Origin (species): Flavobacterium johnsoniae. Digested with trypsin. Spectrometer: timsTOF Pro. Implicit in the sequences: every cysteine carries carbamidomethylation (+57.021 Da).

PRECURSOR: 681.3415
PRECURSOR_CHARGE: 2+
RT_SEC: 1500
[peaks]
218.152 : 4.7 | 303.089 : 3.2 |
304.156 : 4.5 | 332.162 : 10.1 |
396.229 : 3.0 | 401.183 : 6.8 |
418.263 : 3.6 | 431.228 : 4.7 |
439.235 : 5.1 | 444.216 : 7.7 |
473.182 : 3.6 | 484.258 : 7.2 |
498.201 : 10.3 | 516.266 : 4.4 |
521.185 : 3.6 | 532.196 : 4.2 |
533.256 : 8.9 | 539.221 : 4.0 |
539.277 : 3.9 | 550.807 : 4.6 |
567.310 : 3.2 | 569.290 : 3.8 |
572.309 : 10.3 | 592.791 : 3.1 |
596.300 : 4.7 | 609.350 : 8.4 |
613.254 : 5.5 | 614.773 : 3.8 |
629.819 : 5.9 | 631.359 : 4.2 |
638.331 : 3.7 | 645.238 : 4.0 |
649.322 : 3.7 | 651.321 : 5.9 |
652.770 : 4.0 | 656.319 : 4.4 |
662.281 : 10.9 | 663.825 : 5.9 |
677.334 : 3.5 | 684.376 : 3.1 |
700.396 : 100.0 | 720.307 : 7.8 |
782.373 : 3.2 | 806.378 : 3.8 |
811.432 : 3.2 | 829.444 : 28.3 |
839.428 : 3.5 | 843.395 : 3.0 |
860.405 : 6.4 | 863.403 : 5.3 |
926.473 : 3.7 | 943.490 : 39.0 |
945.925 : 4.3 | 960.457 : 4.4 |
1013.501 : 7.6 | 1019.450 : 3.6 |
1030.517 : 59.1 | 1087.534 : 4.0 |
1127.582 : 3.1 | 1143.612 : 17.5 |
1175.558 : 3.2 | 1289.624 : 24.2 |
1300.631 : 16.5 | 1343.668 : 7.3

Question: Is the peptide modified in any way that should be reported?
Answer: None to report.

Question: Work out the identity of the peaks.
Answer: 218.152 -> y2, 418.263 -> y4, 700.396 -> y7, 829.444 -> y8, 943.490 -> y9, 1030.517 -> y10, 1143.612 -> y11, 572.309 -> y11^2, 332.162 -> b3, 662.281 -> b6, 811.432 -> y8-H2O, 926.473 -> y9-NH3, 1013.501 -> y10-NH3, 401.183 -> b4-H2O

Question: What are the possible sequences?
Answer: SMISNEPANLSAK, probability 0.99

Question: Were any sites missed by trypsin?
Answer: Count: 0.